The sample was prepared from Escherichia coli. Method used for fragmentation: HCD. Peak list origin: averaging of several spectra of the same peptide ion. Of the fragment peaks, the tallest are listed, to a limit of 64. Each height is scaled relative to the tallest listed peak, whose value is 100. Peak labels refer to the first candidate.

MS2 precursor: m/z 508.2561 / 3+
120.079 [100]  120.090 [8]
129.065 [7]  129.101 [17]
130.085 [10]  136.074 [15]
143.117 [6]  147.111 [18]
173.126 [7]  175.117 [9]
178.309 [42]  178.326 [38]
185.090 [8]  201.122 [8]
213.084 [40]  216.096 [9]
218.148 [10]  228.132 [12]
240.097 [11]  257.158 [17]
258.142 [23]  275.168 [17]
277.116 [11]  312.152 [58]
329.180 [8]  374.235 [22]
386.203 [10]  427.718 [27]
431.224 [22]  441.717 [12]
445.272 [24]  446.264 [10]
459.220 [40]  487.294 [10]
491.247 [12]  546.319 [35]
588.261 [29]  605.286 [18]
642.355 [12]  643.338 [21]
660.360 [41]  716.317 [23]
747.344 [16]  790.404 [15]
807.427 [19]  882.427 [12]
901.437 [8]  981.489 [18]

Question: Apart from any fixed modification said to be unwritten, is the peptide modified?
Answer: No, nothing to report.

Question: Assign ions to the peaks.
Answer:
147.111	y1
275.168	y2
374.235	y3
445.272	y4
546.319	y5
660.360	y6
807.427	y7
213.084	b2
312.152	b3
459.220	b4
588.261	b5
716.317	b6
129.101	y1-H2O
130.085	y1-NH3
257.158	y2-H2O
258.142	y2-NH3
642.355	y6-H2O
643.338	y6-NH3
790.404	y7-NH3
185.090	a2
431.224	a4
216.096	internal NT
228.132	internal VQ
277.116	internal FE
386.203	internal NTAV
120.079	imm F

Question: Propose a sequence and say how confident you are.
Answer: PDVFEQFNTAVQK, probability 99%

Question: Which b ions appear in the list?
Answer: b2, b3, b4, b5 and b6.

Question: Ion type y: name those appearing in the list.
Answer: y1, y2, y3, y4, y5, y6 and y7.

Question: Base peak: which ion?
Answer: What appears at m/z 120.079 is imm F, namely the immonium ion of phenylalanine.